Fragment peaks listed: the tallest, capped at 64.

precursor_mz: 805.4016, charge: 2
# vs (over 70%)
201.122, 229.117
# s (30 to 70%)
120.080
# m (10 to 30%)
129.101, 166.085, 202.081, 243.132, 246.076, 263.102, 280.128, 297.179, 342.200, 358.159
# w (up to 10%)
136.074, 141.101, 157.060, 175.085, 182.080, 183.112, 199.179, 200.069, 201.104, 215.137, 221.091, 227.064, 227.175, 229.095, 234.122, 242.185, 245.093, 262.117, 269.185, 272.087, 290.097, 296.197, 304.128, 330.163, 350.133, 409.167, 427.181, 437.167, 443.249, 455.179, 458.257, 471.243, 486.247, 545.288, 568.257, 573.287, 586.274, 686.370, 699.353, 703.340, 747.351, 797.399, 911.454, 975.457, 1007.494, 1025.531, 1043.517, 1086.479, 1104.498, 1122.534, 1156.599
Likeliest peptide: DLIEDLKSELSSNF
Assignment confidence: 0.99
Calculated mass: 1608.7883 Da; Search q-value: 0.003; Measured neutral mass: 1608.789 Da; Peptide ends: one end was not made by the enzyme
Annotation:
| m/z | ion |
|---|---|
| 120.080 | imm F |
| 166.085 | y1 |
| 199.179 | internal LI-CO |
| 201.122 | a2 |
| 202.081 | internal SN |
| 215.137 | internal IE-CO |
| 227.175 | internal LI |
| 229.117 | b2 |
| 242.185 | internal LK |
| 243.132 | internal IE |
| 262.117 | y2-H2O |
| 263.102 | y2-NH3 |
| 280.128 | y2 |
| 330.163 | internal SEL |
| 342.200 | b3 |
| 350.133 | y3-NH3 |
| 358.159 | internal IED |
| 437.167 | y4-NH3 |
| 443.249 | a4 |
| 458.257 | internal LKSE |
| 471.243 | b4 |
| 568.257 | b5-H2O |
| 586.274 | b5 |
| 699.353 | b6 |
| 1007.494 | y9-NH3 |
| 1043.517 | b9 |
| 1122.534 | y10-NH3 |
| 1156.599 | b10 |

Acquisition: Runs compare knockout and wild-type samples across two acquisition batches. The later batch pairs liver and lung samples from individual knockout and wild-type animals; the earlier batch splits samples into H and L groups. Protease for the digest: trypsin. Fragmentation was done with HCD.